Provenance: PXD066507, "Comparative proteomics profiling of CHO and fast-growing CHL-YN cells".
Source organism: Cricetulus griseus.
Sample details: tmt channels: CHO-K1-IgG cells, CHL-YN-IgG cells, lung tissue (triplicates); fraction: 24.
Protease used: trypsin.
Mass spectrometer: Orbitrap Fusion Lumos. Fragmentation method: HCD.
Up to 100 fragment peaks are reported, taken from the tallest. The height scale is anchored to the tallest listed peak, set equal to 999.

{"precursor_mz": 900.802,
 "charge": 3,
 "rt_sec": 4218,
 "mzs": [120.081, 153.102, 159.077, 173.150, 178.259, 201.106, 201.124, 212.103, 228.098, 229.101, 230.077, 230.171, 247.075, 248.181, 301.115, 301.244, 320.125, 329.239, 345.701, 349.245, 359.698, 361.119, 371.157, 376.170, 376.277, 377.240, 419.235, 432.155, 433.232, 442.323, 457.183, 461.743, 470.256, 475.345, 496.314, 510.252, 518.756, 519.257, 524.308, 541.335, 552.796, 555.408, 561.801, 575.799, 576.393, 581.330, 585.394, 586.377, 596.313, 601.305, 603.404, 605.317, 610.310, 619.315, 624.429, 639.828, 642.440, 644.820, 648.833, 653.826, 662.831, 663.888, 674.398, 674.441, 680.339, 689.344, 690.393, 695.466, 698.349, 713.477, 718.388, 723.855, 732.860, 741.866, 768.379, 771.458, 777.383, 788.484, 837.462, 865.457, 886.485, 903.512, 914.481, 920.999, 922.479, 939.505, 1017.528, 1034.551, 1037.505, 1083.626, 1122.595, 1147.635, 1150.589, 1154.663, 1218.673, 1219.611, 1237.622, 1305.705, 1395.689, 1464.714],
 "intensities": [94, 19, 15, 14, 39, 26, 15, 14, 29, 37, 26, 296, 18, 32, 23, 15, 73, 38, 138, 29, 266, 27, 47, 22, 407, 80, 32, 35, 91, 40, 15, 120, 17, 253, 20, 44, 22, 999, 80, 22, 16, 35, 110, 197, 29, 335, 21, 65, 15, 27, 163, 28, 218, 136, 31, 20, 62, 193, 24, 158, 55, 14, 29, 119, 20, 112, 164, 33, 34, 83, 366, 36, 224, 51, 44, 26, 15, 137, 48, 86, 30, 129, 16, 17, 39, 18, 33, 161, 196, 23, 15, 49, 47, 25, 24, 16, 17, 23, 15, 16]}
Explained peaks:
376.277 y1 +K[+229.1629]
475.345 y2 +V
603.404 y3 +Q
674.441 y4 +A
788.484 y5 +N
903.512 y6 +N[+0.9840]
1034.551 y7 +M
1147.635 y8 +I
1218.673 y9 +A
1305.705 y10 +S
377.240 b1 +[+229.1629]-F
524.308 b2 +F
581.330 b3 +G
718.388 b4 +H
359.698 b4 2+
865.457 b5 +F
433.232 b5 2+
922.479 b6 +G
461.743 b6 2+
1037.505 b7 +D
519.257 b7 2+
1150.589 b8 +L
575.799 b8 2+
1237.622 b9 +S
619.315 b9 2+
662.831 b10 2+ +S
1395.689 b11 +A
698.349 b11 2+
741.866 b12 2+ +S
777.383 b13 2+ +A
585.394 y3-H2O
586.377 y3-NH3
771.458 y5-NH3
886.485 y6-NH3
1017.528 y7-NH3
510.252 b7-H2O 2+
1219.611 b9-H2O
610.310 b9-H2O 2+
653.826 b10-H2O 2+
689.344 b11-H2O 2+
1464.714 b12-H2O
732.860 b12-H2O 2+
768.379 b13-H2O 2+
349.245 a1
496.314 a2
690.393 a4
837.462 a5
1122.595 a8
159.077 int SA
201.124 int LS
230.077 int N[+0.9840]N
247.075 int MN[+0.9840]
301.115 int N[+0.9840]NA
320.125 int FGD
361.119 int MN[+0.9840]N
432.155 int MN[+0.9840]NA
457.183 int HFGD
120.081 imm. F
230.171 cleaved tag
Possible sequences:
#1 [+229.1629]-FFGHFGDLSSASAIMN[+0.9840]NAQVK[+229.1629] - 0.98
Modified residues: a TMT 6/10/11-plex tag on the N-terminus, deamidation on N16 and a TMT 6/10/11-plex tag on K21 | Bond coverage: 20 of 20 | Neutral mass: 2699.384 Da | Order not fixed by the main ion series: none